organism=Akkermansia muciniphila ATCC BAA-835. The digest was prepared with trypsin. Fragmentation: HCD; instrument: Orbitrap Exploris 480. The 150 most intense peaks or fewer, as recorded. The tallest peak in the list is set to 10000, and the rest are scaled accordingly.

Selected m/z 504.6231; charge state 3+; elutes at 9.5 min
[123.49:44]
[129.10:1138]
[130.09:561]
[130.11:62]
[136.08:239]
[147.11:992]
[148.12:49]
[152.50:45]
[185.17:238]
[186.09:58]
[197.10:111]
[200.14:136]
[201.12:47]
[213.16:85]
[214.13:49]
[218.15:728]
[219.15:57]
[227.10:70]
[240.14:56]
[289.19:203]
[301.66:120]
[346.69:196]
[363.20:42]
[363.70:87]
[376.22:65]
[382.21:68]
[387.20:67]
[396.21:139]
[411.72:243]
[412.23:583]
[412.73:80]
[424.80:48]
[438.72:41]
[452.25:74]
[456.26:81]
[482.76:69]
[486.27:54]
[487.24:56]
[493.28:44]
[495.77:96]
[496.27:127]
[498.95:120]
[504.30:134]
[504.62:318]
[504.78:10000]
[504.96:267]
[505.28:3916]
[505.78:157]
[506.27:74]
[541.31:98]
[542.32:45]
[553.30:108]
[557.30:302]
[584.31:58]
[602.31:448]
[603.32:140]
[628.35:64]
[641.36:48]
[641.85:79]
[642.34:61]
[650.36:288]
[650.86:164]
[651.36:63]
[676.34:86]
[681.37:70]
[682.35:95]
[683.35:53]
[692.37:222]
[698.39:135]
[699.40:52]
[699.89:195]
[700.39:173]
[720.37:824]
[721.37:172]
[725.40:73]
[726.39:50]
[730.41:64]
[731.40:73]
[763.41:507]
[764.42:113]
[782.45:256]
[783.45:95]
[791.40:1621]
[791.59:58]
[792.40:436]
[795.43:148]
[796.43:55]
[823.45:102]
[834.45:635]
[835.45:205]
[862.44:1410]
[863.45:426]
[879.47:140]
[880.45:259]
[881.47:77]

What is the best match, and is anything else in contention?
LVGRDLQKPETQK
P(correct): 99%

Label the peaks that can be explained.
y1-H2O at 129.10 | y1-NH3 at 130.09 | y1-H2O 13C at 130.11 | y1 at 147.11 | y1 13C at 148.12 | a2 at 185.17 | b2 at 213.16 | y5^2 at 301.66 | y3 at 376.22 | y8^2 at 486.27 | prec-NH3^3 at 498.95 | prec^3 at 504.62 | prec^3 13C at 504.96 | b5 at 541.31 | b5 13C at 542.32 | y5 at 602.31 | y5 13C at 603.32 | y11-H2O^2 at 641.36 | y11-NH3^2 at 641.85 | y11^2 at 650.36 | y11^2 13C at 650.86 | y11^2 13C2 at 651.36 | y12^2 at 699.89 | y12^2 13C at 700.39 | y6 at 730.41 | b7 at 782.45 | b7 13C at 783.45
Apparently also in the isolation window: GRIETYAAK [z=2] - b2 at 214.13 | y2 at 218.15 | y3 at 289.19 | y4 at 452.25 | y5 at 553.30 | b5 at 557.30 | b6 at 720.37 | b7 at 791.40 | y7 at 795.43 | b8 at 862.44